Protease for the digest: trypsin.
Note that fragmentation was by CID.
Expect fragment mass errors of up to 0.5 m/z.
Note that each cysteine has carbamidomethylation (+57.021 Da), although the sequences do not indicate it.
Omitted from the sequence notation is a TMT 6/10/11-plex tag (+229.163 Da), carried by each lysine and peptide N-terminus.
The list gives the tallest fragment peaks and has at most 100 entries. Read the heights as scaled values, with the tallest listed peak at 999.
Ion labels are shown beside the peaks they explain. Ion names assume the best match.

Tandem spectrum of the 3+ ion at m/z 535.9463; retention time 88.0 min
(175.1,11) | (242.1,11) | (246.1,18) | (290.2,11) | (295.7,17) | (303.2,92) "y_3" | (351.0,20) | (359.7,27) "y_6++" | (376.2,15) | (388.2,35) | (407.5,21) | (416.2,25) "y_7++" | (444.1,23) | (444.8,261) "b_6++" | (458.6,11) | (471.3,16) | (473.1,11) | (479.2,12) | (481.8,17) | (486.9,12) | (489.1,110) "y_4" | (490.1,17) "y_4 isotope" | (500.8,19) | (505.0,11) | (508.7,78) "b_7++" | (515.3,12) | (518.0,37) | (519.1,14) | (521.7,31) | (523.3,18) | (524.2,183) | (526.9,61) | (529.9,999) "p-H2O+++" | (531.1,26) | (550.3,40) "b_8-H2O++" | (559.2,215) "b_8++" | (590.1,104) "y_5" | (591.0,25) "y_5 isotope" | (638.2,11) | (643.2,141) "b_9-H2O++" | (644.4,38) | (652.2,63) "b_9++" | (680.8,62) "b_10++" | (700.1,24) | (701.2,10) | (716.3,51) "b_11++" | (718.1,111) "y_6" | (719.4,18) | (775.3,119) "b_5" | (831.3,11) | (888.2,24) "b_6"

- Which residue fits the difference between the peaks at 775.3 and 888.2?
  For a gap of 112.9, the match is leucine or isoleucine (L/I), with residue mass 113.1.

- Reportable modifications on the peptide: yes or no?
  Modifications to report: none.

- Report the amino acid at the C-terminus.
  Arginine (R).

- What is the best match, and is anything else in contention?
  {"DLGEMLQTWGAR": 0.99}

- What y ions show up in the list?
  y3, y4, y5, y6 and y7.

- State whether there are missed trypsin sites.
  Zero.